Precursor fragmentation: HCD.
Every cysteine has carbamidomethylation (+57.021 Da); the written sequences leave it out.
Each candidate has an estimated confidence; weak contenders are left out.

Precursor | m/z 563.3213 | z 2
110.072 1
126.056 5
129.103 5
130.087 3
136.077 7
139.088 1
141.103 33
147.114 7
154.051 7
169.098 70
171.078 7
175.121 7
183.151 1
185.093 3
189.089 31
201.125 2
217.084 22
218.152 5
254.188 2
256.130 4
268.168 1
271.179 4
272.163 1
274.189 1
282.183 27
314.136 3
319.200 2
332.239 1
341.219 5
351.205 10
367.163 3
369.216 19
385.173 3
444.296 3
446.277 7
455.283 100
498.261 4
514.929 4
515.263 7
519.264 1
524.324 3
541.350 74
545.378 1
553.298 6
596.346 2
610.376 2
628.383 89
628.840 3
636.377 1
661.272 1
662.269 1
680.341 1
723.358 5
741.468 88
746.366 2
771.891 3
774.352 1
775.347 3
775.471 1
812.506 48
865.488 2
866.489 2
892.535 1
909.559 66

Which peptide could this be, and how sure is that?
* SEPALSPAVVR (0.99)

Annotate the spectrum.
ion	m/z
internal PA-CO	141.10
internal PA	169.10
y(1)+	175.12
internal SP	185.09
a(2)+	189.09
internal LS	201.13
b(2)+	217.08
internal SPA	256.13
internal PAV	268.17
y(5)++	271.18
internal ALS	272.16
y(2)+	274.19
internal PAL	282.18
b(3)+	314.14
b(4)-H2O+	367.16
internal PALS	369.22
b(4)+	385.17
y(4)+	444.30
y(9)-H2O++	446.28
y(9)++	455.28
b(5)+	498.26
y(5)-NH3+	524.32
y(5)+	541.35
y(6)-H2O+	610.38
y(6)+	628.38
y(7)+	741.47
y(8)+	812.51
y(9)-NH3+	892.54
y(9)+	909.56

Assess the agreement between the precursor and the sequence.
Error +8.1 ppm vs. calculated m/z 563.3168.

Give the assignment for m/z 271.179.
m/z 271.179, ion y(5)++, the last 5 residues (PAVVR), charge 2+.